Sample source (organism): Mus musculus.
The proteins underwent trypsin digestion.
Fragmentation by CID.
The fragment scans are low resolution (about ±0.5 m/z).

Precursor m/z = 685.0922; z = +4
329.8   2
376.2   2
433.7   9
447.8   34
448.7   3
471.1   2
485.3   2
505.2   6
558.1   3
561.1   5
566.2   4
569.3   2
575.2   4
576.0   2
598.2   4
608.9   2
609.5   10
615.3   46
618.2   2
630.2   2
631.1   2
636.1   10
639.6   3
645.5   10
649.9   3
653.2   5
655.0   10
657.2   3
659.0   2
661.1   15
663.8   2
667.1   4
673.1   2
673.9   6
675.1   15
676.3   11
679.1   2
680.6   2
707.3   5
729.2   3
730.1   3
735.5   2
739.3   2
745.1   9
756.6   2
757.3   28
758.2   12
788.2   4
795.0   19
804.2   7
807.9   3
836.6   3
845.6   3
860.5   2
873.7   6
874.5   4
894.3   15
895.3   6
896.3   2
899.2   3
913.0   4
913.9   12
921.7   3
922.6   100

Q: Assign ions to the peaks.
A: 376.2 = y1, 505.2 = y2, 675.1 = y4, 804.2 = y5, 795.0 = y11 2+, 873.7 = y13 2+, 922.6 = y14 2+, 615.3 = y14 3+, 661.1 = y15 3+, 561.1 = b3, 757.3 = b5, 894.3 = b6, 447.8 = b6 2+, 645.5 = b15 3+, 745.1 = b18 3+, 657.2 = y4-H2O, 913.9 = y14-NH3 2+ or y14-H2O 2+, 758.2 = b5 isotope, 895.3 = b6 isotope

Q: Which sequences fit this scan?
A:
  [+229.1629]-SPFPVHPGTPEC[+57.0215]C[+57.0215]THEGLEK[+229.1629] (confident, 99%)